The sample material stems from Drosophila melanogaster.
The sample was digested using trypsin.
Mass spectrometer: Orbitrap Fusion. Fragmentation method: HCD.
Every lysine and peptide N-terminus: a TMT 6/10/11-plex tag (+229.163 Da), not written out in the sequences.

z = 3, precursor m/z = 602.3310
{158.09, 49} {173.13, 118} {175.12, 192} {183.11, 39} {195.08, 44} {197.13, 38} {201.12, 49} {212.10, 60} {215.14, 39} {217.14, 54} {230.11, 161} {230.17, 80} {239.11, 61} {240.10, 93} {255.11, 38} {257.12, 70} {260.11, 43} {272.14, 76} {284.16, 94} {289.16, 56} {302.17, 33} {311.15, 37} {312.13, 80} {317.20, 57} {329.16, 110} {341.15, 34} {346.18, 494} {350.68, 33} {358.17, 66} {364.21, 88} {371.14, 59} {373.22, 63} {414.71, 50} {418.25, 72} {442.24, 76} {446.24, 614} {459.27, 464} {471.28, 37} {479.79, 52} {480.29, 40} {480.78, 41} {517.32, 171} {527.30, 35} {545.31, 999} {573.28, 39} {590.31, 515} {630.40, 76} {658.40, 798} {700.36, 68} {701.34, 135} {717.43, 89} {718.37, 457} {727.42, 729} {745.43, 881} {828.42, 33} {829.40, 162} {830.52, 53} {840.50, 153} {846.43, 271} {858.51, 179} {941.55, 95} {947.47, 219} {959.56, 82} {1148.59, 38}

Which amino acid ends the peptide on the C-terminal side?
Arginine [R].

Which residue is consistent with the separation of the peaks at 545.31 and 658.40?
The match is leucine or isoleucine (L/I): gap 113.09, residue mass 113.08.

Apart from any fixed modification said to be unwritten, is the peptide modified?
None.

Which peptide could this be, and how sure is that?
1. SEVLSLTQQMIGNR (confident)

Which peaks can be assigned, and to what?
158.09 [y1-NH3]; 173.13 [internal LS-CO]; 175.12 [y1]; 183.11 [internal LS-H2O]; 197.13 [internal LT-H2O]; 201.12 [internal LS]; 212.10 [internal TQ-H2O]; 215.14 [internal LT]; 230.11 [internal TQ]; 230.17 [whole tag]; 257.12 [internal QQ]; 260.11 [internal QM]; 272.14 [y2-NH3]; 284.16 [internal SLT-H2O]; 289.16 [y2]; 302.17 [internal SLT]; 317.20 [b1]; 329.16 [y3-NH3]; 346.18 [y3]; 358.17 [internal TQQ]; 418.25 [a2]; 442.24 [y4-NH3]; 446.24 [b2]; 459.27 [y4]; 517.32 [a3]; 527.30 [b3-H2O]; 545.31 [b3]; 573.28 [y5-NH3]; 590.31 [y5]; 630.40 [a4]; 658.40 [b4]; 701.34 [y6-NH3]; 717.43 [a5]; 718.37 [y6]; 727.42 [b5-H2O]; 745.43 [b5]; 829.40 [y7-NH3]; 830.52 [a6]; 840.50 [b6-H2O]; 846.43 [y7]; 858.51 [b6]; 941.55 [b7-H2O]; 947.47 [y8]; 959.56 [b7]

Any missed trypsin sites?
None were missed.

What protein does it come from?
Succinate--CoA ligase [GDP-forming] subunit beta, mitochondrial (ScsbetaG, Q9V470), residues 96 to 109.

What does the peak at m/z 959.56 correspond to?
The m/z 959.56 peak is b7, meaning the first 7 residues (SEVLSLT), charge 1+.

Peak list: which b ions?
b1, b2, b3, b4, b5, b6 and b7.